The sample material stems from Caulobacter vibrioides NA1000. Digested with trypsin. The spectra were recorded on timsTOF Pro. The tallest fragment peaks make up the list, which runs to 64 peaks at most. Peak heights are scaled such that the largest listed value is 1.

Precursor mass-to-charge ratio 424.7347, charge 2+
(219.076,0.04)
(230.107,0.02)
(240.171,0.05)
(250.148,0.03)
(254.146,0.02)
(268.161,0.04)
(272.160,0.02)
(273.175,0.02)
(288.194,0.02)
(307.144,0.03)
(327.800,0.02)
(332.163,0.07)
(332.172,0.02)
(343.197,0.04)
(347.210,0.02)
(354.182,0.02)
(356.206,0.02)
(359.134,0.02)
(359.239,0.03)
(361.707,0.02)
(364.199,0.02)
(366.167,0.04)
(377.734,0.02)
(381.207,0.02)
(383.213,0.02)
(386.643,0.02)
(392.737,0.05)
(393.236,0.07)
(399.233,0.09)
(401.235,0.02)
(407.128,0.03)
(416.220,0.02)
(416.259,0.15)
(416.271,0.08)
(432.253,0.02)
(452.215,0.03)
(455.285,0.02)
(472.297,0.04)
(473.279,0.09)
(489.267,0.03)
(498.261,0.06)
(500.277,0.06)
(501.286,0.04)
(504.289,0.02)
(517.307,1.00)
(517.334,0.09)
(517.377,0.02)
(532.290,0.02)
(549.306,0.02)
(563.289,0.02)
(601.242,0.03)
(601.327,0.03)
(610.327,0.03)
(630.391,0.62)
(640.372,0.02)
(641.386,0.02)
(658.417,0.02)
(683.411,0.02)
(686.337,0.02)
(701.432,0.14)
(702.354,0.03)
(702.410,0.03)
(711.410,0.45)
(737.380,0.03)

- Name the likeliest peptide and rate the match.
  M[Oxidation]AITGAIR
Probability correct: 99%
Other contenders: none close

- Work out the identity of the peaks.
  359.239	y3+
416.259	y4+
517.307	y5+
630.391	y6+
701.432	y7+
219.076	b2+
332.163	b3+
399.233	y4-NH3+
500.277	y5-NH3+
683.411	y7-H2O+
392.737	precursor-CH4SO++
416.220	precursor-NH3++
272.160	internal ITG
343.197	internal AITG

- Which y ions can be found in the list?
  y3, y4, y5, y6 and y7.

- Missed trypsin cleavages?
  No.